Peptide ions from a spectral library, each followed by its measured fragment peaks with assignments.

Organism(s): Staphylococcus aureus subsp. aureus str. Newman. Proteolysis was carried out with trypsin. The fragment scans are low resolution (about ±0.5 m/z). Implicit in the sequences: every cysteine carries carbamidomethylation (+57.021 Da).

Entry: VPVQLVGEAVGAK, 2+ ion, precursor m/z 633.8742
(197.21, 30)(b(2)) (230.91, 31) (275.17, 42)(y(3)) (296.25, 25)(b(3)) (325.19, 73) (341.21, 31) (355.27, 23) (359.12, 28)
(373.26, 24) (374.31, 33)(y(4)) (424.32, 55)(b(4)) (429.33, 35) (438.32, 72) (445.40, 97)(y(5)) (462.38, 81) (477.39, 46)
(486.35, 36)(y(10)^2) (518.58, 54) (537.41, 161)(b(5)) (540.98, 54) (557.35, 99)(y(6)-NH3) (584.35, 489)(y(12)^2) (590.46, 118) (609.47, 86)
(611.70, 99) (615.58, 150) (616.38, 134) (624.64, 433)(precursor-H2O^2) (625.48, 148) (697.74, 48) (702.24, 194) (710.48, 299)
(725.54, 194) (730.20, 1000) (734.49, 530) (762.03, 58) (762.67, 45) (766.99, 118) (805.62, 62)(b(8)-NH3) (819.28, 43)
(821.78, 51) (822.56, 57)(b(8)) (823.62, 54) (831.28, 81) (843.61, 355)(y(9)) (854.53, 66) (882.65, 36) (886.52, 85)
(887.38, 35) (892.98, 43) (893.69, 38)(b(9)) (937.74, 95) (953.65, 34)(y(10)-H2O) (954.65, 39)(y(10)-NH3) (971.71, 277)(y(10)) (992.62, 46)(b(10))
(1032.62, 36)(b(11)-NH3) (1033.64, 36) (1035.62, 32) (1053.73, 144)(y(11)-NH3) (1054.68, 50)(y(11)-NH3 isotope) (1066.63, 131) (1070.70, 139)(y(11)) (1120.85, 47)(b(12))
Certainty: 99%

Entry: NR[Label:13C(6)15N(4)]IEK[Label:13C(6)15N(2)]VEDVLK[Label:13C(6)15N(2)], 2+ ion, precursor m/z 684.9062
(268.24, 122)(y(2)) (281.12, 72)(b(2)) (344.20, 49) (366.27, 53)(a(3)) (367.25, 300)(y(3)) (394.33, 66)(b(3)) (429.12, 51) (430.24, 62)
(444.29, 200)(b(7)^2) (457.34, 78) (482.28, 218)(y(4)) (492.79, 105) (500.93, 97) (501.90, 271)(b(8)^2) (523.32, 381)(b(4)) (537.39, 192)
(541.39, 120) (551.38, 208)(b(9)^2) (558.31, 528) (585.17, 210) (593.84, 750) (598.95, 227) (607.92, 441)(b(10)^2) (611.44, 140)(y(5))
(616.79, 396) (658.60, 85) (659.48, 245)(b(5)) (666.62, 404) (667.47, 362) (673.38, 77) (675.79, 1000)(precursor-H2O^2) (676.50, 755)
(710.48, 71)(y(6)) (740.49, 132)(b(6)-H2O) (757.53, 46) (758.56, 188)(b(6)) (772.53, 106) (805.78, 53) (846.60, 147)(y(7)) (855.33, 47)
(859.58, 48)(a(7)) (871.62, 77) (886.71, 55) (887.59, 421)(b(7)) (888.62, 83)(b(7) isotope) (975.78, 46)(y(8)) (984.61, 122)(b(8)-H2O) (985.56, 84)
(1001.58, 124) (1002.59, 882)(b(8)) (1003.56, 157)(b(8) isotope) (1067.54, 49) (1073.69, 52)(a(9)) (1083.77, 70)(b(9)-H2O) (1084.59, 58) (1088.79, 135)(y(9))
(1100.62, 51) (1101.74, 405)(b(9)) (1102.72, 107)(b(9) isotope) (1186.71, 49)(a(10)) (1197.80, 52)(b(10)-NH3) (1214.78, 387)(b(10)) (1215.80, 71)(b(10) isotope) (1232.82, 54)
Certainty: 99%

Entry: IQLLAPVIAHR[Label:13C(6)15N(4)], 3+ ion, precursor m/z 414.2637
(131.14, 12) (185.12, 15) (225.13, 46)(b(2)-NH3) (227.12, 21) (242.13, 148)(b(2)) (253.57, 16) (297.28, 17) (298.20, 21)
(309.91, 15) (317.97, 16) (318.80, 14) (322.16, 20)(y(2)) (351.66, 95)(y(6)^2) (355.27, 30)(b(3)) (370.58, 33) (387.30, 105)(y(7)^2)
(393.29, 55)(y(3)) (396.24, 25) (402.75, 19) (404.93, 21) (443.80, 165)(y(8)^2) (500.37, 1000)(y(9)^2) (501.33, 17) (506.42, 54)(y(4))
(539.41, 27)(b(5)) (555.72, 147)(y(10)-H2O^2 or y(10)-NH3^2) (556.44, 16) (564.37, 128)(y(10)^2) (593.42, 17) (605.45, 10)(y(5)) (614.46, 46) (636.47, 15)(b(6))
(702.53, 49)(y(6)) (735.52, 27)(b(7)) (773.61, 17)
Certainty: 99%

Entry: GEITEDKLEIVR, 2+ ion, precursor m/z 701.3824
(257.24, 60)(y(2)-NH3) (371.27, 62) (387.46, 72)(y(3)) (417.31, 89) (465.30, 67) (468.77, 115) (471.57, 65) (481.36, 67)
(485.50, 104) (492.48, 123) (501.40, 181)(y(8)^2) (516.51, 140)(y(4)) (530.36, 91)(b(5)) (551.94, 523)(y(9)^2) (571.39, 150) (585.63, 190)
(608.69, 905)(y(10)^2) (628.14, 286) (629.41, 313)(y(5)) (675.90, 291) (676.73, 452) (683.36, 640) (684.21, 565) (685.66, 266)
(686.66, 291) (689.31, 440) (692.18, 1000)(precursor-H2O^2) (742.42, 159) (748.32, 201) (749.54, 186) (757.04, 231) (757.73, 307)(y(6))
(797.08, 191) (800.06, 184) (806.69, 152) (838.86, 227) (859.28, 160) (863.56, 150) (866.31, 167) (872.72, 306)(y(7))
(912.73, 163) (929.81, 141) (931.97, 255) (932.94, 187) (940.50, 148) (943.60, 106) (949.67, 126) (959.47, 185)
(988.71, 103) (996.83, 117) (1001.80, 240)(y(8)) (1002.78, 83)(y(8) isotope) (1004.87, 89) (1015.67, 133)(b(9)) (1058.79, 69) (1071.28, 90)
(1075.76, 104) (1099.67, 66) (1102.78, 350)(y(9)) (1103.85, 139)(y(9) isotope) (1126.63, 85) (1184.69, 79) (1227.87, 79)(b(11)) (1254.83, 59)
Certainty: 99%